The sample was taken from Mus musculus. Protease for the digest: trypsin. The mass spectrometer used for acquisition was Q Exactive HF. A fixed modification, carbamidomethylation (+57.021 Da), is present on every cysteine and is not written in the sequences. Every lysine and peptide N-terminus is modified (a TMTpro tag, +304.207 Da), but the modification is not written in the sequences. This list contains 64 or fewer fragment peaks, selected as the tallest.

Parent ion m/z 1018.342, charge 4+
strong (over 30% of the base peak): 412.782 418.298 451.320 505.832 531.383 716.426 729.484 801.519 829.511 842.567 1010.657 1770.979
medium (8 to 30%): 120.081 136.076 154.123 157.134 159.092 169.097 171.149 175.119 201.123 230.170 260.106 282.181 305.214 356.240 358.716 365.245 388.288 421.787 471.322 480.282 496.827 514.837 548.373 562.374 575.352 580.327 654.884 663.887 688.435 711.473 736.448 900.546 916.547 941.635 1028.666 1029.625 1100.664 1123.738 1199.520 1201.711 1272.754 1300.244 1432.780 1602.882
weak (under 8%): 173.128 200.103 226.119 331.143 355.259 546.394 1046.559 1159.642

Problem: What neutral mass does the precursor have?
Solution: 4069.339 Da; that is (m/z − 1.00728) times 4.

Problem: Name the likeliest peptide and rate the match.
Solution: LIPTLVSIMQAPADKIPAGLCATAIDILTTVVR
How sure: secure

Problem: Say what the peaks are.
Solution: 169.10 [internal AP], 173.13 [internal SI-CO], 175.12 [y1], 200.10 [internal QA], 201.12 [internal SI], 226.12 [internal PAG], 260.11 [internal MQ], 282.18 [internal IPA], 305.21 [cleaved tag], 331.14 [internal MQA], 418.30 [b1], 531.38 [b2], 546.39 [internal KI], 575.35 [y5], 688.44 [y6], 711.47 [b4-H2O], 716.43 [internal PADK], 729.48 [b4], 801.52 [y7], 829.51 [internal PADKI], 842.57 [b5], 916.55 [y8], 941.64 [b6], 1010.66 [b7-H2O], 1028.67 [b7], 1029.63 [y9], 1100.66 [y10], 1123.74 [b8-H2O], 1201.71 [y11], 1272.75 [y12], 1300.24 [y22^2+], 1432.78 [y13], 1602.88 [y15], 1770.98 [y17]

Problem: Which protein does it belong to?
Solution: Importin-9 (Ipo9, Q91YE6), residues 647 to 679.

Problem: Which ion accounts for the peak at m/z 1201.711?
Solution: mz=1201.711; ion=y11; description=the last 11 residues (TAIDILTTVVR), charge 1+

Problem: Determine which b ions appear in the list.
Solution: b1, b2, b4, b5, b6 and b7.

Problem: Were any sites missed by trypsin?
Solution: 1: after K15.